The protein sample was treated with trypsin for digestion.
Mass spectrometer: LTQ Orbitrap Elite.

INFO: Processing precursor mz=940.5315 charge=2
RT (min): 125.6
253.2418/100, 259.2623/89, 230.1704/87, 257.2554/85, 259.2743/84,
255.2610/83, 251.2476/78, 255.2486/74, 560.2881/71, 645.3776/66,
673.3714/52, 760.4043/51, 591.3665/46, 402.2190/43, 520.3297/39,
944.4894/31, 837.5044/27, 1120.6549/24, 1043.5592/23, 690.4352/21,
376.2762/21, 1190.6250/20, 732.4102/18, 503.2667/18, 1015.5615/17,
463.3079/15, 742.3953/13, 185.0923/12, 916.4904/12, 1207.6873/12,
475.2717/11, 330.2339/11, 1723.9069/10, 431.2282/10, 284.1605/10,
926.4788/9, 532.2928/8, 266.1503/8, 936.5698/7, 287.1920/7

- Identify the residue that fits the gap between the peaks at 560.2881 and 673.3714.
  The gap is 113.0833, which matches leucine or isoleucine (L/I), residue mass 113.0841.

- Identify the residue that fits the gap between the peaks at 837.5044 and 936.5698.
  With a residue mass of 99.0684, valine (V) matches the gap of 99.0654.

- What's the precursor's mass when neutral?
  Taking the proton mass 1.00728 off the m/z and then multiplying by 2 gives 1879.048 Da.

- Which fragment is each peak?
  m/z 376.2762: y1 +K[TMT6plex]
m/z 463.3079: y2 +S
m/z 520.3297: y3 +G
m/z 591.3665: y4 +A
m/z 690.4352: y5 +V
m/z 837.5044: y6 +F
m/z 936.5698: y7 +V
m/z 1120.6549: y9 +PS
m/z 1207.6873: y10 +S
m/z 287.1920: b1 +[TMT6plex]-G
m/z 402.2190: b2 +D
m/z 503.2667: b3 +T
m/z 560.2881: b4 +G
m/z 673.3714: b5 +I
m/z 760.4043: b6 +S
m/z 944.4894: b8 +PS
m/z 1043.5592: b9 +V
m/z 1190.6250: b10 +F
m/z 742.3953: b6-H2O
m/z 926.4788: b8-H2O
m/z 475.2717: a3
m/z 532.2928: a4
m/z 645.3776: a5
m/z 732.4102: a6
m/z 916.4904: a8
m/z 1015.5615: a9
m/z 266.1503: internal PSV-H2O
m/z 284.1605: internal PSV
m/z 431.2282: internal PSVF
m/z 230.1704: intact tag

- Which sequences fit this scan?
  [TMT6plex]-GDTGISPSVFVAGSK[TMT6plex]
Probability: 99%
Could also be: none in contention

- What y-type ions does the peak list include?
  y1, y2, y3, y4, y5, y6, y7, y9 and y10.